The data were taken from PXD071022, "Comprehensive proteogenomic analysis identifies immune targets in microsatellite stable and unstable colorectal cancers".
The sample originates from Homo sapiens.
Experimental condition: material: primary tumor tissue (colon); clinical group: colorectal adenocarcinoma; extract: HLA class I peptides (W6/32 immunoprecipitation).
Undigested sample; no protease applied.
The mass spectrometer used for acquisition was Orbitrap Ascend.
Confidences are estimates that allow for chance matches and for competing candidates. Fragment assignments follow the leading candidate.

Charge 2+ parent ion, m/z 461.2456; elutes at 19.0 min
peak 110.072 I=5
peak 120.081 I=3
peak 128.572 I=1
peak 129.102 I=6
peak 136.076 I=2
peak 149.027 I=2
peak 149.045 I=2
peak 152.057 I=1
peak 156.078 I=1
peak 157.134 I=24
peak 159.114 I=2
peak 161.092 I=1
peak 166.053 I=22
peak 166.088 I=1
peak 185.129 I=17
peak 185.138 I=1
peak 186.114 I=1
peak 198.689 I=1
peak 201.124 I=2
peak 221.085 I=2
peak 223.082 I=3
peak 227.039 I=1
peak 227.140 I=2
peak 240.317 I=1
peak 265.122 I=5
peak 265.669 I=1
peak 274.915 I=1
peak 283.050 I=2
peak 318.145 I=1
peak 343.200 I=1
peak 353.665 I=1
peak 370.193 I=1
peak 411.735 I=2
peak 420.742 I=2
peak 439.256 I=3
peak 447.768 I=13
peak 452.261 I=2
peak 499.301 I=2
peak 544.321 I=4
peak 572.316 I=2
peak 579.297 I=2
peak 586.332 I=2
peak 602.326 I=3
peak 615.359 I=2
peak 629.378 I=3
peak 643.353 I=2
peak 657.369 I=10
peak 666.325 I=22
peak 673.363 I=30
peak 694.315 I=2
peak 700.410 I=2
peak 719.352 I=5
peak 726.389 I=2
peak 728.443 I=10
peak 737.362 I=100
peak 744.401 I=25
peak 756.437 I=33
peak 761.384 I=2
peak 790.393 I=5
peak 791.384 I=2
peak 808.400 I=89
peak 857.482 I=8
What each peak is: a2 (157.134) | y1 (166.053) | b2 (185.129) | y2-CH4SO (201.124) | y2 (265.122) | b4 (343.200) | b5 (499.301) | y5 (579.297) | b6 (586.332) | y6-CH4SO (602.326) | a7 (629.378) | b7 (657.369) | y6 (666.325) | y7-CH4SO (673.363) | y7-H2O (719.352) | a8 (728.443) | y7 (737.362) | y8-CH4SO (744.401) | b8 (756.437) | y8-H2O (790.393) | y8 (808.400)
Candidate: IAASRSAVM[Oxidation]
Reliability: 0.99
Mods: oxidation on M9
Molecular formula: C37H68N12O13S
Precursor error: +1.8 ppm
Explained intensity: 80%
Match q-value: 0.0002
From protein: Uncharacterized protein C1orf198 (C1orf198, Q9H425)
Species: Homo sapiens
Measured neutral mass: 920.477 Da
Stretches of unproven order: none